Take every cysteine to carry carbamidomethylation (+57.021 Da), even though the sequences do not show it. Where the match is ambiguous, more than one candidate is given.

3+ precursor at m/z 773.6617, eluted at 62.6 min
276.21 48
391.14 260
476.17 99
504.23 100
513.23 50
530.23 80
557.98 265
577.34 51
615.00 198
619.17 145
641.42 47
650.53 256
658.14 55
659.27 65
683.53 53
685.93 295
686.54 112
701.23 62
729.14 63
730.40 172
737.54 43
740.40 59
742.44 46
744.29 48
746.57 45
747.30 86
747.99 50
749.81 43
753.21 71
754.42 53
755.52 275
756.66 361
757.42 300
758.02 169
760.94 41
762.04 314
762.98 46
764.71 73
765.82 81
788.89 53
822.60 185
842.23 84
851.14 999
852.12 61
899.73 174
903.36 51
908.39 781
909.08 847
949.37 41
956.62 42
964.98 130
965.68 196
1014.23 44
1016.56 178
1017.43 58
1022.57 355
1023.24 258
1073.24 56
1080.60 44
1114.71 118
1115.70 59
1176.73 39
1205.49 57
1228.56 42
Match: CDDIDGLCAANPNYYAGHHR (confidence 0.99)
Modifications: only the fixed ones | Formula: C96H139N31O33S2 | Calculated monoisotopic mass: 2317.9593 Da | Intensity explained: 49% | Bond coverage: 13 of 19 | Observed mass: 2317.963 Da | Order not fixed by the main ion series: C1-D2, P12-N13, A16-R20
What each peak is:
* 276.21 = b2
* 391.14 = b3
* 476.17 = a4
* 504.23 = b4
* 557.98 = y9 2+
* 577.34 = y5
* 615.00 = y10 2+
* 619.17 = b5
* 650.53 = y11 2+
* 685.93 = y12 2+
* 740.40 = y6
* 765.82 = y13 2+
* 822.60 = y14 2+
* 851.14 = y15 2+
* 903.36 = y7
* 908.39 = y16 2+
* 949.37 = b8
* 964.98 = y17 2+
* 1022.57 = y18 2+
* 1114.71 = y9
* 1115.70 = y9 iso1
* 1205.49 = b11
* 1228.56 = y10

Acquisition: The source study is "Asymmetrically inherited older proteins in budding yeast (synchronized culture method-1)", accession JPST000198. Organism(s): Saccharomyces cerevisiae. Conditions of this sample: material: mother cells; treatment: alpha-factor synchronization; time: one cell cycle after G1 release; fraction: fraction 8. The protease used was trypsin. The measurements were made on LTQ Orbitrap. The fragment scans are low resolution (about ±0.5 m/z).